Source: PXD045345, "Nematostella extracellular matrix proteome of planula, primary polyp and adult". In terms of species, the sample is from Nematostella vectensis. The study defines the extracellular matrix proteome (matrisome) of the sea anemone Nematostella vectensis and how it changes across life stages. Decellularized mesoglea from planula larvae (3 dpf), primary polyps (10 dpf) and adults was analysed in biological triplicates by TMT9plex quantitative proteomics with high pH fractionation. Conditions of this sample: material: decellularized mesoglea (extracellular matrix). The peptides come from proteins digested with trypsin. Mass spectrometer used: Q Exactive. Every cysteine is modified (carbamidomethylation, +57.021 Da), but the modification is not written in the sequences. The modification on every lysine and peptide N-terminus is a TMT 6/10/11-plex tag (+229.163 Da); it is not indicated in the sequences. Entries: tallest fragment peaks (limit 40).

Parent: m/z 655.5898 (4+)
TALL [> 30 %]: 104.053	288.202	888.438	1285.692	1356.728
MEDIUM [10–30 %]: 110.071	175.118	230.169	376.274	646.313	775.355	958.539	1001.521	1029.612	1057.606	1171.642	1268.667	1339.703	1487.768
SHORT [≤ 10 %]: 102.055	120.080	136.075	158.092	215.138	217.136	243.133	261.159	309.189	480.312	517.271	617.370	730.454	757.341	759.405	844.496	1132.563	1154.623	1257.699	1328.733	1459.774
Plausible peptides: {"LHHLNNVNNAMMILEENDIR": "99%"}
Mods: only the fixed ones; Chemical formula: C108[13C]4H184N33[15N]O34S2; Share of listed intensity explained: 94%; Bond coverage: 17 of 19; Order not shown by the fragments: L1-H2, N17-D18
Peak assignments: 102.055 -> immonium E | 104.053 -> immonium M | 110.071 -> immonium H | 158.092 -> y1-NH3 | 175.118 -> y1 | 215.138 -> internal LE-CO | 230.169 -> whole tag | 243.133 -> internal LE | 288.202 -> y2 | 309.189 -> b3^2+ | 480.312 -> b2 | 517.271 -> y4 | 617.370 -> b3 | 646.313 -> y5 | 730.454 -> b4 | 757.341 -> y6-H2O | 775.355 -> y6 | 844.496 -> b5 | 888.438 -> y7 | 958.539 -> b6 | 1001.521 -> y8 | 1029.612 -> a7 | 1057.606 -> b7 | 1132.563 -> y9 | 1154.623 -> b8-NH3 | 1171.642 -> b8 | 1257.699 -> a9 | 1268.667 -> b9-NH3 | 1285.692 -> b9 | 1328.733 -> a10 | 1339.703 -> b10-NH3 | 1356.728 -> b10 | 1459.774 -> a11 | 1487.768 -> b11